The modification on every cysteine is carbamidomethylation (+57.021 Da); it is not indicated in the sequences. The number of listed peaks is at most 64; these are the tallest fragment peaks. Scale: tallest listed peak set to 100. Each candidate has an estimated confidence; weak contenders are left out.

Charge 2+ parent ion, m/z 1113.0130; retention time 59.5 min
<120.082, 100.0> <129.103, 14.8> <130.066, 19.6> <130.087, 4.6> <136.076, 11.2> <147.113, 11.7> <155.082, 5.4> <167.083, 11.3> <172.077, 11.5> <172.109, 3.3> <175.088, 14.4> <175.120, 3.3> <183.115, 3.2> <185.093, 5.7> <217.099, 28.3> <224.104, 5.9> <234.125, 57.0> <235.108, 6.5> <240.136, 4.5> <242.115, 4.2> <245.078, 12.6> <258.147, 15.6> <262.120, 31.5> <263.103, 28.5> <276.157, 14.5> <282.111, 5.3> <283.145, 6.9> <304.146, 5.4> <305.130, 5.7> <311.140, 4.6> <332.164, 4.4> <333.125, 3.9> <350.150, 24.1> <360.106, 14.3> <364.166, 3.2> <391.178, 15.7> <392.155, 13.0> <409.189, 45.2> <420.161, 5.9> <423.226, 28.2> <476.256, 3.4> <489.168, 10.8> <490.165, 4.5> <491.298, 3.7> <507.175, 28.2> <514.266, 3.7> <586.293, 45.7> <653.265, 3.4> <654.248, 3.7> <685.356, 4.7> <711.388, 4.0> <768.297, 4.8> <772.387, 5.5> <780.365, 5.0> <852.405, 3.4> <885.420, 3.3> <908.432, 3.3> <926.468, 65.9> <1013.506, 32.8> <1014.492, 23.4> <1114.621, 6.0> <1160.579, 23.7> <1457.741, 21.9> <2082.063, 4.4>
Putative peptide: NFFDEDPSIFSPGSVYFEK
How sure: 99%
Other candidates: none found
Precursor error: +5.1 ppm
Bond coverage: 13 of 18
Protein match: Amine oxidase [copper-containing] 2 (AOC2, O75106)
Species: Homo sapiens
Neutral mass: 2224.011 Da
Order not fixed by the main ion series: N1-F2, D4-E5, P7-I9, P12-G13
Peak identities: 120.082: F immonium, 129.103: y1-H2O, 130.087: y1-NH3, 136.076: Y immonium, 147.113: y1, 155.082: int. PG, 167.083: int. PS-H2O, 185.093: int. PS, 217.099: int. FS-H2O, 224.104: int. SPG-H2O, 234.125: a2, 235.108: int. FS, 242.115: int. SPG, 245.078: int. DE, 258.147: y2-H2O, 262.120: b2, 263.103: int. FD, 276.157: y2, 283.145: int. YF-CO, 311.140: int. YF, 332.164: int. FSP, 360.106: int. DED, 391.178: b3-H2O, 409.189: b3, 423.226: y3, 507.175: int. FDED, 586.293: y4, 653.265: b5, 685.356: y5, 768.297: b6, 772.387: y6, 926.468: y8, 1013.506: y9, 1160.579: y10, 1457.741: y13

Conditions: The sample originates from Homo sapiens. The spectra were recorded with HCD fragmentation.